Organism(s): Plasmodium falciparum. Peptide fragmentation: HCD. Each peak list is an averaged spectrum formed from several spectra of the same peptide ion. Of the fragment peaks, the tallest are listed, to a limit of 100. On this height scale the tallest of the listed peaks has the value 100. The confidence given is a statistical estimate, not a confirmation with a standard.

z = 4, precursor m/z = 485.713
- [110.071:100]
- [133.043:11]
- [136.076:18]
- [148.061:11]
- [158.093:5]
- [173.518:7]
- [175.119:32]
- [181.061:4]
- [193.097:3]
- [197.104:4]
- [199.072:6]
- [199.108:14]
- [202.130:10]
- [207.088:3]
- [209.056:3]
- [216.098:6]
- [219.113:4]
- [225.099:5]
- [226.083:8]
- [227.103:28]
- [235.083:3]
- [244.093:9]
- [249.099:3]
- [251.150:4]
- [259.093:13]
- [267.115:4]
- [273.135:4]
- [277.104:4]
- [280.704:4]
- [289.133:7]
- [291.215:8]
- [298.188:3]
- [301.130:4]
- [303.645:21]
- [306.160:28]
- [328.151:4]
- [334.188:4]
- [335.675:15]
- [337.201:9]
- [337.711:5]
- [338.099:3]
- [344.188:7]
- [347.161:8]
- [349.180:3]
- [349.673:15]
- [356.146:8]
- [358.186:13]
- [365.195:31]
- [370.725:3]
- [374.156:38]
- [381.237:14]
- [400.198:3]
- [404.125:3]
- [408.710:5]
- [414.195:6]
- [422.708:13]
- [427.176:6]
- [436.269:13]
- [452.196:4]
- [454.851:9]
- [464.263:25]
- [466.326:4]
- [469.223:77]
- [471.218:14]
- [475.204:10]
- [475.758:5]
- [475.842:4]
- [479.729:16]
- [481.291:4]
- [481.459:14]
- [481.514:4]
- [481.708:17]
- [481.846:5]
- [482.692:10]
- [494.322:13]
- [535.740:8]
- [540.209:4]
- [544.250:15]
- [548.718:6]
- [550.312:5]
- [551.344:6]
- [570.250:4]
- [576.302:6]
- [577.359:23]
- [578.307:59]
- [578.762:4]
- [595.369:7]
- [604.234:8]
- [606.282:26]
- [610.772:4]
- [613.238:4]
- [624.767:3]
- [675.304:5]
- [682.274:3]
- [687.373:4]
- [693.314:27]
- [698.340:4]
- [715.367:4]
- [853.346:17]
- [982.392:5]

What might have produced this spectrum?
* (itraq4)-GYVNHENEC(cam)SHYMR, confident

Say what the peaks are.
- 175.119: y1
- 306.160: y2
- 469.223: y3
- 606.282: y4
- 303.645: y4(2+)
- 693.314: y5
- 347.161: y5(2+)
- 853.346: y6
- 427.176: y6(2+)
- 982.392: y7
- 548.718: y8(2+)
- 613.238: y9(2+)
- 454.851: y10(3+)
- 202.130: b1
- 365.195: b2
- 464.263: b3
- 578.307: b4
- 715.367: b5
- 358.186: b5(2+)
- 422.708: b6(2+)
- 479.729: b7(2+)
- 544.250: b8(2+)
- 158.093: y1-NH3
- 289.133: y2-NH3
- 452.196: y3-NH3
- 675.304: y5-H2O
- 482.692: y7-H2O(2+)
- 540.209: y8-NH3(2+)
- 604.234: y9-H2O(2+)
- 698.340: b5-NH3
- 349.180: b5-H2O(2+)
- 349.673: b5-NH3(2+)
- 414.195: b6-NH3(2+)
- 471.218: b7-NH3(2+)
- 535.740: b8-NH3(2+)
- 337.201: a2
- 436.269: a3
- 550.312: a4
- 687.373: a5
- 481.459: prec-NH3(4+)
- 197.104: internal-SH-CO
- 207.088: internal-SH-H2O
- 216.098: internal-EN-CO
- 225.099: internal-SH
- 226.083: internal-EN-H2O
- 244.093: internal-EN
- 273.135: internal-HY-CO
- 301.130: internal-HY
- 404.125: internal-NEC(cam)
- 110.071: H immonium
- 133.043: C(cam) immonium
- 136.076: Y immonium
- 481.708: prec-NH3(4+) 13C